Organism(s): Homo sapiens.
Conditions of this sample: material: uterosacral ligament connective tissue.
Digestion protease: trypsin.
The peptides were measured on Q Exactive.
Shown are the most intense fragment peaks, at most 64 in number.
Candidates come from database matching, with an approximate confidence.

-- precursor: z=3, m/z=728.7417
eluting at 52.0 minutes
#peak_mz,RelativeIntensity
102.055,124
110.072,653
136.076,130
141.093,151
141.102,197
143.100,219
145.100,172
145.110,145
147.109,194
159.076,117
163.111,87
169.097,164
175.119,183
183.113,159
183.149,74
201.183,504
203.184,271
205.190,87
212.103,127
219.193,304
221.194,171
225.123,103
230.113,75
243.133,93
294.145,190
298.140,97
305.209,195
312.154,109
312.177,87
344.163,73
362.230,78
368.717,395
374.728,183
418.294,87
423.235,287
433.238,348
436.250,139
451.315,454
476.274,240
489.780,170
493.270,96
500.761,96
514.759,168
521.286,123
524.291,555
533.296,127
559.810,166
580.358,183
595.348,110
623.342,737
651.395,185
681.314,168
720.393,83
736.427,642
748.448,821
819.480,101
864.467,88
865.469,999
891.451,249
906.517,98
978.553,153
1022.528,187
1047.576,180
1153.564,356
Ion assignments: [(451.315, "y1"), (580.358, "y2"), (651.395, "y3"), (748.448, "y4"), (374.728, "y4(2+)"), (819.480, "y5"), (906.517, "y6"), (362.230, "b1"), (476.274, "b2"), (623.342, "b3"), (736.427, "b4"), (865.469, "b5"), (978.553, "b6"), (1047.576, "b7-H2O"), (595.348, "a3"), (212.103, "int(SAA-H2O)"), (230.113, "int(SAA)"), (298.140, "int(PAE)"), (102.055, "immonium E"), (305.209, "cleaved tag")]
First choice: [+304.2054]-GNFLELSAAASAPAEK[+304.2054] - 0.99
Calculated mass: 2183.2048 Da; Matched intensity: 40%; Cleavages seen: 12 of 15